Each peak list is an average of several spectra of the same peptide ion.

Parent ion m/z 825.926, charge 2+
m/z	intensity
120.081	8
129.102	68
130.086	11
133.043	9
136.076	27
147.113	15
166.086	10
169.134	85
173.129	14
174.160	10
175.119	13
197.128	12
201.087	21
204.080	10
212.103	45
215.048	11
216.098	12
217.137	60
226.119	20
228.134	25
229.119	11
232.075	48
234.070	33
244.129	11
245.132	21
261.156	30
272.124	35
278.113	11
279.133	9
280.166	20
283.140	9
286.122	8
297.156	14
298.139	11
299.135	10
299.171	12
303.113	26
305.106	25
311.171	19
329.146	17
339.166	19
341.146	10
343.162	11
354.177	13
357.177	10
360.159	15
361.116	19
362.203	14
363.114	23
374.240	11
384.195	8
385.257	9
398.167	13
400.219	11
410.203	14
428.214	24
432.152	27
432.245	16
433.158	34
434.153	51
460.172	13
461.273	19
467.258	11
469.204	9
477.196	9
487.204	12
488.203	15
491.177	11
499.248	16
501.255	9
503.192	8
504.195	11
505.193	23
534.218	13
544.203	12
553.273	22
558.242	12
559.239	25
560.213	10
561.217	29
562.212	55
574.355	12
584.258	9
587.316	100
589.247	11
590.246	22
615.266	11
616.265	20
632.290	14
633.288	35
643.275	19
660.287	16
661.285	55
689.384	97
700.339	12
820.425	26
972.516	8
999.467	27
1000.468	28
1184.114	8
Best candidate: Q[Gln->pyro-Glu]GNPVTVANSIPQAGSK
Confidence in the match: 90%
Close rivals: none in contention
Chemical formula: C70H115N21O25; Monoisotopic mass: 1649.8373 Da; Species: Escherichia coli; Order not shown by the fragments: Q1-V7, A8-I11, P12-Q13, A14-S16
Matched peaks: 129.102 y1-H2O; 130.086 y1-NH3; 147.113 y1; 362.203 y4; 587.316 y6; 972.516 y10

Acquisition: Species: Escherichia coli. These are HCD spectra.